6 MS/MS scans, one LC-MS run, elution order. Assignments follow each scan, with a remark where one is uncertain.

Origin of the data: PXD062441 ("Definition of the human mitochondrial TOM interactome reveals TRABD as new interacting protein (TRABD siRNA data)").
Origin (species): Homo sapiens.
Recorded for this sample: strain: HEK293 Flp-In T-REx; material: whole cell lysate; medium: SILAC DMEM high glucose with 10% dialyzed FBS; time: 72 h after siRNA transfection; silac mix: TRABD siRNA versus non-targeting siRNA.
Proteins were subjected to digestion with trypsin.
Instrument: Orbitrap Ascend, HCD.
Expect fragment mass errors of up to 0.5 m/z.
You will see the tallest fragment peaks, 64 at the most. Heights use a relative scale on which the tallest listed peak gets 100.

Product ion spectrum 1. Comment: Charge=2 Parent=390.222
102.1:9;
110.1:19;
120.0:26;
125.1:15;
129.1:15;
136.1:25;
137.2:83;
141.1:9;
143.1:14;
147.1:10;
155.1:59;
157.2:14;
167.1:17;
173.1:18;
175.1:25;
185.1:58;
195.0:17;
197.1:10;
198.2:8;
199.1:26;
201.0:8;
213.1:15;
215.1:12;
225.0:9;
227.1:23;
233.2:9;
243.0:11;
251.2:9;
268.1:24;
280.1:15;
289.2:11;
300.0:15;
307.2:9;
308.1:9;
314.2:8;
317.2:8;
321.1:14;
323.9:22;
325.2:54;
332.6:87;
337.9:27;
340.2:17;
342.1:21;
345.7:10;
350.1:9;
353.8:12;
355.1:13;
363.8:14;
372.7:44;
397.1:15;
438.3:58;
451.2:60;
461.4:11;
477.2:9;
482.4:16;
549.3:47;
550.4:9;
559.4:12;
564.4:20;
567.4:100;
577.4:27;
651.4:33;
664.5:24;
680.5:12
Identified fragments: [(155.1, "y(1) +K[+8.0142]"), (268.1, "y(2) +L"), (325.2, "y(3) +G"), (438.3, "y(4) +L"), (567.4, "y(5) +E"), (664.5, "y(6) +P"), (332.6, "y(6)^2"), (213.1, "b(2) +DP"), (342.1, "b(3) +E"), (137.2, "y(1)-H2O"), (251.2, "y(2)-NH3"), (307.2, "y(3)-H2O"), (195.0, "b(2)-H2O"), (185.1, "a(2)"), (314.2, "a(3)")]
Top hit: DPELGLK[+8.0142]
Confidence: near certain, 99%

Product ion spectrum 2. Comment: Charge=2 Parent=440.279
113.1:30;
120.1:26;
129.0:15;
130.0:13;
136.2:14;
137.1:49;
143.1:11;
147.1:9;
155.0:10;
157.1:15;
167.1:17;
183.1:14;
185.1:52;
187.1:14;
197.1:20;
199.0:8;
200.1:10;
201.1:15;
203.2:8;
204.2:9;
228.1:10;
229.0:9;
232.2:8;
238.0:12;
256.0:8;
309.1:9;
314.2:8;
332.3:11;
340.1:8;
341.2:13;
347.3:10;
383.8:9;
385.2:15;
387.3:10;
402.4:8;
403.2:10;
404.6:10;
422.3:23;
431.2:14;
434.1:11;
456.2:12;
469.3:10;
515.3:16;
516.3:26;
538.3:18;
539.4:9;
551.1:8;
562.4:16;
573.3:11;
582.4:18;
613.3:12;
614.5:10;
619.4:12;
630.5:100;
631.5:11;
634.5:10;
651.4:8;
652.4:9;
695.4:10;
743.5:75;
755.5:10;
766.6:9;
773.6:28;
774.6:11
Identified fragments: [(185.1, "y(1) +R[+10.0083]"), (332.3, "y(2) +F"), (403.2, "y(3) +A"), (516.3, "y(4) +L"), (630.5, "y(5) +N"), (743.5, "y(6) +L"), (695.4, "b(6)"), (232.2, "b(2)-H2O"), (347.3, "b(3)-NH3"), (120.1, "Imm-F"), (631.5, "y(5) isotope")]
Top hit: K[+8.0142]LNLAFR[+10.0083]
Confidence: near certain, 99%

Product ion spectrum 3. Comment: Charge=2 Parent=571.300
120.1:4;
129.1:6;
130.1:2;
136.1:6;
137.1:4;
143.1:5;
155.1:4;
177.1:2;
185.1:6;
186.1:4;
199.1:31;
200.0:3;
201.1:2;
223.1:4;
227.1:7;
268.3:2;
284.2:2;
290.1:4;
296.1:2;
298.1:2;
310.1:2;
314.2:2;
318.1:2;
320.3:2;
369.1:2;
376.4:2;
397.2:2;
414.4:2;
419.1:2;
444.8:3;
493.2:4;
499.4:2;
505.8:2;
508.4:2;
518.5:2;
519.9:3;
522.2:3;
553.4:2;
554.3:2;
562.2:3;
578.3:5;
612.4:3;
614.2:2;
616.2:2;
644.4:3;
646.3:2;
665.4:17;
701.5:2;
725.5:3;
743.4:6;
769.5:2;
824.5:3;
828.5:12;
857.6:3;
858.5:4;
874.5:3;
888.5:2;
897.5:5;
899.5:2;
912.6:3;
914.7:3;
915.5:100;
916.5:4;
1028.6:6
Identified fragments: [(185.1, "y(1) +R[+10.0083]"), (578.3, "y(4) +YMV"), (665.4, "y(5) +S"), (828.5, "y(6) +Y"), (915.5, "y(7) +S"), (1028.6, "y(8) +I"), (227.1, "b(2) +LI"), (858.5, "b(7)"), (397.2, "y(3)-H2O"), (897.5, "y(7)-H2O"), (199.1, "a(2)"), (136.1, "Imm-Y"), (916.5, "y(7) isotope")]
Top hit: LISYSYMVR[+10.0083]
Confidence: near certain, 99%

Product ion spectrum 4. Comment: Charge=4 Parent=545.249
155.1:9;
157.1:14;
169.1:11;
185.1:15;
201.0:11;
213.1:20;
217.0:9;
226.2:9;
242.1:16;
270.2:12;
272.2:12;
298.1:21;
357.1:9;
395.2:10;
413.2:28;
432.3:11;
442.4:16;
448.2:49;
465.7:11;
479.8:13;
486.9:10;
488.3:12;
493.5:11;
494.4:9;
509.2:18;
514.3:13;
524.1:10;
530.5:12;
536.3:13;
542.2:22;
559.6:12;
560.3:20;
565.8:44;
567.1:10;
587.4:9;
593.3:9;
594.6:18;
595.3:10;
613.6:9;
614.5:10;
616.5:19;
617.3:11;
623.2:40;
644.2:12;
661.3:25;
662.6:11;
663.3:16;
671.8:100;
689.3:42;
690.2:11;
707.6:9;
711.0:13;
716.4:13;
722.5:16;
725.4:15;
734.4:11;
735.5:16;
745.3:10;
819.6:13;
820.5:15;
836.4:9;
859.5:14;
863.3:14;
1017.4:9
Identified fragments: [(155.1, "y(1) +K[+8.0142]"), (226.2, "y(2) +A"), (357.1, "y(3) +M"), (722.5, "y(6) +NNH"), (859.5, "y(7) +H"), (1017.4, "y(9) +SA"), (509.2, "y(9)^2"), (565.8, "y(10)^2 +L"), (623.2, "y(11)^2 +D"), (671.8, "y(12)^2 +P"), (448.2, "y(12)^3"), (745.3, "y(13)^2 +F"), (560.3, "b(5)"), (689.3, "b(6) +E"), (836.4, "b(7) +F"), (298.1, "b(3)-H2O"), (542.2, "b(5)-H2O"), (690.2, "b(6) isotope")]
Top hit: FPAEDEFPDLSAHNNHMAK[+8.0142]
Confidence: near certain, 99%

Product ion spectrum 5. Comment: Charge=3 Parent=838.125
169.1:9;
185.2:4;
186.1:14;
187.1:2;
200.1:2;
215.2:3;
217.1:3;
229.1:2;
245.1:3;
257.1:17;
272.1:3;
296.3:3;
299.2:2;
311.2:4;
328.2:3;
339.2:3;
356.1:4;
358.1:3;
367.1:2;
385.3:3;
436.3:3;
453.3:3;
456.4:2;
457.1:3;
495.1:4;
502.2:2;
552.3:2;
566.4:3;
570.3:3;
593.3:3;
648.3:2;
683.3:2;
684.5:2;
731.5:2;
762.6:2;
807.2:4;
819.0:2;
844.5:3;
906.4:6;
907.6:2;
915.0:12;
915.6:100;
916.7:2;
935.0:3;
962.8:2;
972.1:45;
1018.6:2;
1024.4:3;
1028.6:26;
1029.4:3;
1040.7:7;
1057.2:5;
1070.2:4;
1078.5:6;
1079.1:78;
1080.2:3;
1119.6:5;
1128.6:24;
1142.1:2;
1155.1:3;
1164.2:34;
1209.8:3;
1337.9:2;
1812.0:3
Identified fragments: [(185.2, "y(1) +R[+10.0083]"), (593.3, "y(4) +ELR[+10.0083]"), (915.6, "y(16)^2"), (972.1, "y(17)^2 +L"), (1028.6, "y(18)^2 +L"), (1079.1, "y(19)^2 +T"), (1128.6, "y(20)^2 +V"), (1164.2, "y(21)^2 +A"), (186.1, "b(2) +GQ"), (257.1, "b(3) +A"), (356.1, "b(4) +V"), (457.1, "b(5) +T"), (570.3, "b(6) +L"), (683.3, "b(7) +L"), (1018.6, "y(9)-H2O"), (1812.0, "y(16)-H2O"), (169.1, "b(2)-NH3"), (339.2, "b(4)-NH3"), (552.3, "b(6)-H2O"), (328.2, "a(4)")]
Top hit: GQAVTLLPFFTSLTGGSLEELR[+10.0083]R[+10.0083]
Confidence: very likely, 90%

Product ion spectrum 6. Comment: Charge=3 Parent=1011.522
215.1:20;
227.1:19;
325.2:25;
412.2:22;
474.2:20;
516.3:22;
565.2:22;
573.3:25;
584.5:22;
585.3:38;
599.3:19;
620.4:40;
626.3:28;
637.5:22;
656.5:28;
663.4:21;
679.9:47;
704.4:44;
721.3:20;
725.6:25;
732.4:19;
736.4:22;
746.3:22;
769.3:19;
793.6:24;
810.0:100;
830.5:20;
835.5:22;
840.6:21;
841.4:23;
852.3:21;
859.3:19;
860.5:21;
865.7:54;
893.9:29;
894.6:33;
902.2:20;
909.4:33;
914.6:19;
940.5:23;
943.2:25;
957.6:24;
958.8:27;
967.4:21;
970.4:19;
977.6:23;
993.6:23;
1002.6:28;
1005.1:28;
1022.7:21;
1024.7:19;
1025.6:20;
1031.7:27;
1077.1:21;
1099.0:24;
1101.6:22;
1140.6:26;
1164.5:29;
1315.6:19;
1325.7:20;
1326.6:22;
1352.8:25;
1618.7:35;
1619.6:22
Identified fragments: [(584.5, "y(4)"), (865.7, "y(16)^2"), (909.4, "y(17)^2 +S"), (1326.6, "y(26)^2"), (227.1, "b(2) +LI"), (1101.6, "b(11)"), (957.6, "y(19)-H2O^2"), (573.3, "b(6)-H2O or y(9)^2")]
Top hit: LIPGPLSPVARGGSNGGSNVGMEDGERPRR
Confidence: long shot, 25%
Other contenders: EPAER[+10.0083]AGVGEPPEPGGR[+10.0083]PEPGPR[+10.0083]GFVPQK[+8.0142] [long shot, 10%]